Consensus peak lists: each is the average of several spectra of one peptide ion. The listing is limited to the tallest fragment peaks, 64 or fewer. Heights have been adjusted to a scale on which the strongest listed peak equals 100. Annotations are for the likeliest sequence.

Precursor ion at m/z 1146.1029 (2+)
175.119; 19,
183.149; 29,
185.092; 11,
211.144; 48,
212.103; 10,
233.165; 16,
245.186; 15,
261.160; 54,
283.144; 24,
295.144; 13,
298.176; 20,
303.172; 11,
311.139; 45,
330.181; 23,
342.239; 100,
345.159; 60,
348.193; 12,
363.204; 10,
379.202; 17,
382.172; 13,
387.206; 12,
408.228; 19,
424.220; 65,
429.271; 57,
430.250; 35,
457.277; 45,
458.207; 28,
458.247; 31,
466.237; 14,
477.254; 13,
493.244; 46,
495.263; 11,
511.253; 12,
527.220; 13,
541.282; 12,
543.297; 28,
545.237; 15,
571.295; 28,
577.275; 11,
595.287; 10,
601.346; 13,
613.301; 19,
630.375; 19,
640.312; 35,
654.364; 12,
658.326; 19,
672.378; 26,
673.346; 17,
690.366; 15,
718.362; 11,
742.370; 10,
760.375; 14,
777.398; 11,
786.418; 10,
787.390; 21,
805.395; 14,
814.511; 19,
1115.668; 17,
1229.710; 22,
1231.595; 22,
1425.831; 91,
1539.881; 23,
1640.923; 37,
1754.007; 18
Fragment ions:
m/z 342.239: y3-NH3
m/z 814.511: y8
m/z 1115.668: y11
m/z 1229.710: y12
m/z 1425.831: y14
m/z 1539.881: y15
m/z 1640.923: y16
m/z 1754.007: y17
Best hit: AC(+79.96)IGIITNPVNTTVAIAAEVLK
Posterior probability: 90%
Elemental formula: C98H171N25O33S2 | Monoisotopic mass: 2290.1913 Da | Cleavages seen: 7 of 21 | Source protein: Malate dehydrogenase (mdh, P61889) | Residues: 112-133 | Residues whose order the peaks leave open: A1-I5, P9-V10, T12-V14, A15-K22

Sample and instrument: Sample source (organism): Escherichia coli. Precursor fragmentation: HCD.